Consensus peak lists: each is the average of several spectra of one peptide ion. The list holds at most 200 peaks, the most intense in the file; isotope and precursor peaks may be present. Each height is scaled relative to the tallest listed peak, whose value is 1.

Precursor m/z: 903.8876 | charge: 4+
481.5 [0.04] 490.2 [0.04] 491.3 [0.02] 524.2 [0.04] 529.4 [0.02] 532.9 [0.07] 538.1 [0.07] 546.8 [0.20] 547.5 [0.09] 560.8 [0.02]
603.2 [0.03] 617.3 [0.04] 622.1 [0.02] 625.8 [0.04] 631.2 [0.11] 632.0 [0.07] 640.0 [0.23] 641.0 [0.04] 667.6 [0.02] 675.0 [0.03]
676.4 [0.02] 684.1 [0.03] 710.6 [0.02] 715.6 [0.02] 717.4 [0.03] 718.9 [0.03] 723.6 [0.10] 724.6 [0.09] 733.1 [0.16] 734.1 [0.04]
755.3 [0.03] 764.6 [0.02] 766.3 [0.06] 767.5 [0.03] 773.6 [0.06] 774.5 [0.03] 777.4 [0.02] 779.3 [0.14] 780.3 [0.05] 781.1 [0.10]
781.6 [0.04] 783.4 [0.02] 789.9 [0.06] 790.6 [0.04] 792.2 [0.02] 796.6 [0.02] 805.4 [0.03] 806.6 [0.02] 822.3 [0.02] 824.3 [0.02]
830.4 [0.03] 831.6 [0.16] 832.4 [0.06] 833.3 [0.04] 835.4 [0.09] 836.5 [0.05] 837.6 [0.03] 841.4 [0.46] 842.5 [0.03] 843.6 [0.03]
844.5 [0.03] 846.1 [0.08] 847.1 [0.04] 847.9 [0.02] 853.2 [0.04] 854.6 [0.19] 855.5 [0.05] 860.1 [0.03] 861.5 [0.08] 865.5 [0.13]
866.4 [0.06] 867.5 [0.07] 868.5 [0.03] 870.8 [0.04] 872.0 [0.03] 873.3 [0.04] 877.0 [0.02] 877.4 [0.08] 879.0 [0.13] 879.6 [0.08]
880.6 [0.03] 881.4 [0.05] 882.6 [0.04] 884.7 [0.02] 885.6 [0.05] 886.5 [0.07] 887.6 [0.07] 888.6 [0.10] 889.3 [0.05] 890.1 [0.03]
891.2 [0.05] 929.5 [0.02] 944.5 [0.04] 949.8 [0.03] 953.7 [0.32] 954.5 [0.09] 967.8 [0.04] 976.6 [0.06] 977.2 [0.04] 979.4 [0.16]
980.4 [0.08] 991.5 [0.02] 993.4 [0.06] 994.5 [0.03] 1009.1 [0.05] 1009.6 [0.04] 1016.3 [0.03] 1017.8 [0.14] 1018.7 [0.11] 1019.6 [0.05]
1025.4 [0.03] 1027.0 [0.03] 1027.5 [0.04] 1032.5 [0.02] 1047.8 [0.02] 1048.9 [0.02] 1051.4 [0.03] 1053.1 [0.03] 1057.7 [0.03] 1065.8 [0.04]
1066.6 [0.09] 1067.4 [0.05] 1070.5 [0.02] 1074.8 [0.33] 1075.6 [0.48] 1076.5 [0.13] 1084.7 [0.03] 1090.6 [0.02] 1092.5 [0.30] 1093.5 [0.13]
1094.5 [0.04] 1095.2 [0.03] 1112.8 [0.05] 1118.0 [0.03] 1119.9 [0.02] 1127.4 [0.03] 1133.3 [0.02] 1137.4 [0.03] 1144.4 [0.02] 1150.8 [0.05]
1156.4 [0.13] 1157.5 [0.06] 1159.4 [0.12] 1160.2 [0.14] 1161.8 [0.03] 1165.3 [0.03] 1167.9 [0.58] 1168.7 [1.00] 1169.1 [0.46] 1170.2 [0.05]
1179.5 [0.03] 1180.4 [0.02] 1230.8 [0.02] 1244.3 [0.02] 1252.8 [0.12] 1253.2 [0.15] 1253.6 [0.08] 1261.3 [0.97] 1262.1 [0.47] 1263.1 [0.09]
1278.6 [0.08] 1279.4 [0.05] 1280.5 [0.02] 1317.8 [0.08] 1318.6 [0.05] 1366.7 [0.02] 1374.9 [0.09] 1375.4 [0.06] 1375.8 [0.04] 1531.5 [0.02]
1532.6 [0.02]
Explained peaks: 755.3 y6, 723.6 y11^2, 831.6 y13^2, 1074.8 y17^2, 1167.9 y18^2, 779.3 y18^3, 1261.3 y19^2, 841.4 y19^3, 1317.8 y20^2, 879.0 y20^3, 1374.9 y21^2, 603.2 b5, 766.3 b6, 865.5 b7, 979.4 b8, 1092.5 b9, 546.8 b9^2, 1278.6 b10, 640.0 b10^2, 733.1 b11^2, 854.6 b13^2, 1156.4 b27^3, 781.1 y12^2 or b12-H2O^2, 953.7 y15^2 or b22^3, 1017.8 y16^2 or b16-H2O^2, 866.4 b7+i, 980.4 b8+i, 1093.5 b9+i, 1279.4 b10+i
Match: TDRDDYVNIWWNEIMTDYEHNFNTYDDK, confident, 99%
Formula: C160H218N40O55S
Monoisotopic mass: 3611.5212 Da
Share of listed intensity explained: 40%
Bond coverage: 12 of 27
Source protein: Meprin A subunit alpha (Mep1a, Q64230)
Position in protein: 171-198
Organism: Rattus norvegicus

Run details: Organism: Rattus norvegicus. Peptide fragmentation: CID. MS2 resolution: low (0.5 m/z tolerance).